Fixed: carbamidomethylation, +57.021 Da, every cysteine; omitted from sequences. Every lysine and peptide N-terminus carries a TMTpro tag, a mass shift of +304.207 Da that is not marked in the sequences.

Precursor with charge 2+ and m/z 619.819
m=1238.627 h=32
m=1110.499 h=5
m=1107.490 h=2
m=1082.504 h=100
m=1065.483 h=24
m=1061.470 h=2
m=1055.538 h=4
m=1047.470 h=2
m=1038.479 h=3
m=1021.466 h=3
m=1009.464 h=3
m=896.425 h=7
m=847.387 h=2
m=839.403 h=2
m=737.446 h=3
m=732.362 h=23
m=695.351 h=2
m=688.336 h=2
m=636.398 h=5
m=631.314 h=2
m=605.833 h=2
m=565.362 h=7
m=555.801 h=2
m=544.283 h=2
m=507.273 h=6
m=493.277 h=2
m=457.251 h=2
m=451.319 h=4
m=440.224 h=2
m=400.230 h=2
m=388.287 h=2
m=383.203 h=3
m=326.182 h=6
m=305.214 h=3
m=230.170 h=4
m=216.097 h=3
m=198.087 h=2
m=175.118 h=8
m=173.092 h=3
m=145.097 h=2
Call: SDTSSGGPAR
Chance of being right: 99%
Other candidates: nothing close
Modified residues: only the fixed ones
Formula: C43[13C]7H84N14[15N]2O20
Calculated monoisotopic mass: 1237.6223 Da
Intensity explained: 35%
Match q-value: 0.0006
From protein: Protein transport protein Sec61 subunit alpha isoform 1 (Sec61a1, P61620)
Position in protein: 325-334
Specificity: one end was not made by the enzyme
Stretches of unproven order: P8-A9
Peak labels:
  175.118 y1
  305.214 cleaved tag
  326.182 y3-17
  383.203 y4-17
  400.230 y4
  440.224 y5-17
  457.251 y5
  507.273 b2
  544.283 y6
  631.314 y7
  695.351 b4
  732.362 y8
  839.403 b6
  847.387 y9
  896.425 b7
  1238.627 precursor

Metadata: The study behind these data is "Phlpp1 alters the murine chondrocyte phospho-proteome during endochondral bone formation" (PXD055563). Species: Mus musculus. Sample details: material: chondrocytes; extract: total protein (unenriched); fraction: 12. Proteins were proteolysed with trypsin. Note that the instrument was Orbitrap Fusion Lumos.